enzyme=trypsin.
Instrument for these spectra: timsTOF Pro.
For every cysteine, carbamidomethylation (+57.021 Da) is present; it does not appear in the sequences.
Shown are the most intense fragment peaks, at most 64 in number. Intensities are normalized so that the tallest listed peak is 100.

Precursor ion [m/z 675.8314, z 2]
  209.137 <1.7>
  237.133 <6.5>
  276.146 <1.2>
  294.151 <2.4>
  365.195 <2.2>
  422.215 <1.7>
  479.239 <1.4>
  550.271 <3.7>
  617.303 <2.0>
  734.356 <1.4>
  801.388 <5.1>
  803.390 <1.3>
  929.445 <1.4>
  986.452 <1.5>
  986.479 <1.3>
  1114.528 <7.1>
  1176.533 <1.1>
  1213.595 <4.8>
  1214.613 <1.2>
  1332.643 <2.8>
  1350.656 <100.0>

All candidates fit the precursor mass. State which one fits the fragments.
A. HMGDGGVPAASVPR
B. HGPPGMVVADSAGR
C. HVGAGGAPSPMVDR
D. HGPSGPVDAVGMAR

It's C: HVGAGGAPSPMVDR. Matched b and y ions stand at 2 for A, 2 for B, 14 for C and 2 for D.

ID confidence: 0.99
Fragment ions:
1350.656 prec
1114.528 y12
237.133 b2
801.388 y7
1213.595 y13
550.271 b7
294.151 b3
365.195 b4
617.303 y5
209.137 a2
422.215 b5
479.239 b6
929.445 y9
734.356 b9
986.479 y10
276.146 b3-H2O
1176.533 b13